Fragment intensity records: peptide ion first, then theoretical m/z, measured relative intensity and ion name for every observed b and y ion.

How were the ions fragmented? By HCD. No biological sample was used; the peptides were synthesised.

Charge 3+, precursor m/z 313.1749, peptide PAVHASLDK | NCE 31
147.113 ... 999 [y1];
169.097 ... 519 [b2];
203.116 ... 639 [b4(2+)];
238.634 ... 250 [b5(2+)];
262.140 ... 789 [y2];
267.150 ... 140 [y5(2+)];
268.166 ... 130 [b3];
282.150 ... 440 [b6(2+)];
335.680 ... 859 [y6(2+)];
375.224 ... 270 [y3];
385.214 ... 110 [y7(2+)];
405.224 ... 310 [b4];
420.732 ... 60 [y8(2+)];
462.256 ... 420 [y4];
533.293 ... 410 [y5];
563.294 ... 140 [b6];
670.352 ... 240 [y6]

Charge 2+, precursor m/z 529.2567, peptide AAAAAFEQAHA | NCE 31
143.081 ... 849 [b2];
214.119 ... 969 [b3];
227.114 ... 310 [y2];
285.156 ... 500 [b4];
298.151 ... 140 [y3];
351.664 ... 60 [y6(2+)];
356.193 ... 170 [b5];
387.182 ... 80 [y7(2+)];
422.701 ... 50 [y8(2+)];
426.210 ... 150 [y4];
503.261 ... 20 [b6];
555.252 ... 380 [y5];
702.321 ... 899 [y6];
773.358 ... 999 [y7];
844.395 ... 529 [y8];
915.432 ... 390 [y9];
986.469 ... 30 [y10]

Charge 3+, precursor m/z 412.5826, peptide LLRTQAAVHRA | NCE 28
192.111 ... 170 [y3(2+)];
227.175 ... 30 [b2];
241.645 ... 210 [y4(2+)];
246.156 ... 70 [y2];
277.164 ... 130 [y5(2+)];
306.695 ... 150 [b5(2+)];
312.682 ... 60 [y6(2+)];
342.214 ... 200 [b6(2+)];
377.732 ... 60 [b7(2+)];
383.215 ... 839 [y3];
482.283 ... 779 [y4];
484.324 ... 30 [b4];
505.286 ... 509 [y9(2+)];
553.320 ... 619 [y5];
561.828 ... 999 [y10(2+)];
612.383 ... 210 [b5];
624.358 ... 230 [y6];
683.420 ... 310 [b6];
752.416 ... 10 [y7];
754.457 ... 280 [b7];
853.525 ... 40 [b8]

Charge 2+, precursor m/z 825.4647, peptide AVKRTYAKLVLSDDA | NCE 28
171.113 ... 20 [b2];
205.082 ... 80 [y2];
320.109 ... 60 [y3];
407.141 ... 140 [y4];
455.309 ... 30 [b4];
459.780 ... 110 [b8(2+)];
516.322 ... 420 [b9(2+)];
520.225 ... 310 [y5];
565.856 ... 639 [b10(2+)];
619.293 ... 110 [y6];
622.398 ... 999 [b11(2+)];
665.914 ... 350 [b12(2+)];
719.420 ... 60 [b6];
723.427 ... 629 [b13(2+)];
732.377 ... 70 [y7];
740.412 ... 60 [y13(2+)];
780.941 ... 819 [b14(2+)];
789.946 ... 180 [y14(2+)];
790.457 ... 220 [b7];
860.472 ... 50 [y8];
918.552 ... 300 [b8];
931.509 ... 30 [y9];
1031.636 ... 340 [b9];
1130.704 ... 460 [b10];
1243.788 ... 100 [b11]

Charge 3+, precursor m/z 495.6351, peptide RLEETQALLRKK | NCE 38
147.113 ... 100 [y1];
264.642 ... 10 [b4(2+)];
270.192 ... 280 [b2];
272.700 ... 20 [y4(2+)];
275.208 ... 90 [y2];
315.166 ... 50 [b5(2+)];
329.242 ... 50 [y5(2+)];
364.761 ... 20 [y6(2+)];
379.196 ... 10 [b6(2+)];
399.235 ... 649 [b3];
414.714 ... 20 [b7(2+)];
431.309 ... 160 [y3];
528.278 ... 999 [b4];
544.393 ... 709 [y4];
605.849 ... 50 [b10(2+)];
629.325 ... 509 [b5];
657.477 ... 659 [y5];
669.896 ... 100 [b11(2+)];
728.514 ... 859 [y6];
757.384 ... 320 [b6];
828.421 ... 170 [b7];
856.573 ... 120 [y7];
941.505 ... 40 [b8];
957.620 ... 20 [y8];
1054.589 ... 20 [b9]

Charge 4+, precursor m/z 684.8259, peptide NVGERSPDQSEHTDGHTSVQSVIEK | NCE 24
147.113 ... 68 [y1];
214.119 ... 205 [b2];
276.155 ... 55 [y2];
389.239 ... 27 [y3];
495.777 ... 82 [y9(2+)];
513.258 ... 68 [y14(3+)];
575.340 ... 55 [y5];
582.919 ... 82 [b16(3+)];
585.283 ... 27 [y16(3+)];
592.817 ... 137 [y11(2+)];
600.268 ... 27 [b11(2+)];
616.602 ... 137 [b17(3+)];
627.969 ... 137 [y17(3+)];
645.612 ... 110 [b18(3+)];
678.635 ... 82 [b19(3+)];
700.854 ... 41 [y13(2+)];
703.398 ... 137 [y6];
721.321 ... 55 [b20(3+)];
750.332 ... 55 [b21(3+)];
769.384 ... 110 [y14(2+)];
776.835 ... 164 [b14(2+)];
783.355 ... 41 [b22(3+)];
802.467 ... 82 [y7];
805.346 ... 27 [b15(2+)];
821.049 ... 27 [b23(3+)];
822.721 ... 55 [y22(3+)];
833.905 ... 27 [y15(2+)];
841.728 ... 999 [y23(3+)];
855.396 ... 150 [b8];
864.064 ... 41 [b24(3+)];
873.875 ... 110 [b16(2+)];
874.751 ... 41 [y24(3+)];
877.421 ... 55 [y16(2+)];
889.499 ... 110 [y8];
990.547 ... 68 [y9];
1070.486 ... 27 [b10];
1124.994 ... 27 [b21(2+)]

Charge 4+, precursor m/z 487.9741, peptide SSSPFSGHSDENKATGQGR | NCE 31
175.071 ... 340 [b2];
175.119 ... 70 [y1];
232.140 ... 30 [y2];
259.638 ... 40 [y5(2+)];
295.156 ... 30 [y6(2+)];
359.204 ... 110 [y7(2+)];
416.225 ... 120 [y8(2+)];
417.220 ... 400 [y4];
452.880 ... 90 [y13(3+)];
480.746 ... 100 [y9(2+)];
481.891 ... 270 [y14(3+)];
518.268 ... 939 [y5];
530.913 ... 509 [y15(3+)];
538.260 ... 100 [y10(2+)];
563.264 ... 999 [y16(3+)];
581.776 ... 340 [y11(2+)];
589.305 ... 819 [y6];
592.275 ... 360 [y17(3+)];
621.286 ... 50 [y18(3+)];
650.305 ... 200 [y12(2+)];
678.816 ... 280 [y13(2+)];
717.400 ... 80 [y7];
722.332 ... 829 [y14(2+)];
795.866 ... 490 [y15(2+)];
831.443 ... 40 [y8];
844.393 ... 80 [y16(2+)];
1075.513 ... 50 [y10];
1162.545 ... 50 [y11]

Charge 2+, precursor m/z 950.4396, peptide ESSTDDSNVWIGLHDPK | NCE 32
147.113 ... 80 [y1];
217.082 ... 60 [b2];
244.166 ... 999 [y2];
304.114 ... 40 [b3];
359.193 ... 70 [y3];
496.251 ... 190 [y4];
520.189 ... 20 [b5];
609.336 ... 40 [y5];
635.216 ... 20 [b6];
666.357 ... 480 [y6];
722.247 ... 10 [b7];
779.441 ... 230 [y7];
798.886 ... 10 [y14(2+)];
836.290 ... 30 [b8];
885.918 ... 10 [y16(2+)];
935.359 ... 40 [b9];
965.520 ... 470 [y8];
1064.589 ... 120 [y9];
1121.438 ... 30 [b10];
1178.632 ... 80 [y10];
1234.522 ... 30 [b11];
1265.664 ... 90 [y11];
1380.691 ... 60 [y12];
1495.718 ... 60 [y13];
1541.687 ... 10 [b14];
1596.765 ... 20 [y14];
1656.714 ... 110 [b15]

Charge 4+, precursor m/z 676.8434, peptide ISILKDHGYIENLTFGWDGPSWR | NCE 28
175.119 ... 70 [y1];
201.123 ... 100 [b2];
273.145 ... 130 [y4(2+)];
301.656 ... 80 [y5(2+)];
314.207 ... 60 [b3];
359.169 ... 20 [y6(2+)];
361.198 ... 40 [y2];
427.292 ... 40 [b4];
448.230 ... 70 [y3];
452.209 ... 80 [y7(2+)];
461.914 ... 20 [b12(3+)];
480.720 ... 30 [y8(2+)];
514.282 ... 20 [b9(2+)];
533.291 ... 70 [b14(3+)];
545.283 ... 310 [y4];
554.254 ... 90 [y9(2+)];
570.824 ... 20 [b10(2+)];
601.321 ... 20 [b16(3+)];
602.305 ... 999 [y5];
604.778 ... 10 [y10(2+)];
635.346 ... 80 [b11(2+)];
692.367 ... 400 [b12(2+)];
717.331 ... 829 [y6];
718.341 ... 280 [y12(2+)];
748.909 ... 270 [b13(2+)];
799.433 ... 250 [b14(2+)];
807.472 ... 10 [b7];
872.967 ... 90 [b15(2+)];
901.478 ... 230 [b16(2+)];
903.411 ... 170 [y7];
960.432 ... 360 [y8];
1027.557 ... 30 [b9];
1052.031 ... 20 [b18(2+)];
1080.542 ... 10 [b19(2+)];
1107.501 ... 190 [y9];
1140.641 ... 30 [b10];
1172.584 ... 10 [b21(2+)];
1208.548 ... 30 [y10];
1269.684 ... 20 [b11];
1383.727 ... 20 [b12]

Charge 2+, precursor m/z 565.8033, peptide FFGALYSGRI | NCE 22
288.203 ... 10 [y2];
295.144 ... 919 [b2];
345.224 ... 150 [y3];
352.166 ... 480 [b3];
354.706 ... 30 [y6(2+)];
390.224 ... 20 [y7(2+)];
418.735 ... 40 [y8(2+)];
423.203 ... 450 [b4];
432.257 ... 420 [y4];
492.269 ... 170 [y9(2+)];
500.256 ... 110 [b9(2+)];
536.287 ... 270 [b5];
595.320 ... 799 [y5];
699.350 ... 60 [b6];
708.404 ... 430 [y6];
779.441 ... 100 [y7];
786.382 ... 10 [b7];
836.462 ... 999 [y8];
983.531 ... 70 [y9]

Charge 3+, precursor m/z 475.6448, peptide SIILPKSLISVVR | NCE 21
201.123 ... 230 [b2];
230.648 ... 20 [y4(2+)];
274.187 ... 20 [y2];
287.190 ... 20 [y5(2+)];
314.207 ... 70 [b3];
373.256 ... 20 [y3];
427.292 ... 20 [b4];
451.295 ... 20 [y8(2+)];
460.288 ... 160 [y4];
499.821 ... 450 [y9(2+)];
556.364 ... 230 [y10(2+)];
573.372 ... 40 [y5];
612.906 ... 999 [y11(2+)];
652.439 ... 10 [b6];
739.471 ... 10 [b7];
773.488 ... 20 [y7];
852.555 ... 50 [b8];
998.636 ... 20 [y9]

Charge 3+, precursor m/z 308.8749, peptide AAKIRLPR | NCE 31
143.081 ... 40 [b2];
175.119 ... 250 [y1];
271.176 ... 40 [b3];
272.172 ... 80 [y2];
327.724 ... 260 [y5(2+)];
375.753 ... 10 [b7(2+)];
384.261 ... 20 [b4];
385.256 ... 70 [y3];
391.772 ... 649 [y6(2+)];
427.290 ... 999 [y7(2+)];
541.357 ... 10 [y4];
654.441 ... 10 [y5]

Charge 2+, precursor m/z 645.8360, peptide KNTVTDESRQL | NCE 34
132.102 ... 83 [y1];
243.145 ... 271 [b2];
260.160 ... 42 [y2];
344.193 ... 73 [b3];
416.262 ... 31 [y3];
443.261 ... 104 [b4];
503.294 ... 260 [y4];
516.259 ... 52 [b9(2+)];
544.309 ... 31 [b5];
580.289 ... 104 [b10(2+)];
632.336 ... 395 [y5];
659.336 ... 94 [b6];
747.363 ... 260 [y6];
788.378 ... 42 [b7];
848.411 ... 999 [y7];
947.479 ... 406 [y8];
1031.512 ... 52 [b9];
1048.527 ... 604 [y9];
1162.570 ... 604 [y10]

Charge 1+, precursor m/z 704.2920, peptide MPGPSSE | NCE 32
229.101 ... 90 [b2];
235.092 ... 130 [y2];
419.177 ... 470 [y4];
470.207 ... 50 [b5];
476.199 ... 340 [y5];
573.251 ... 999 [y6]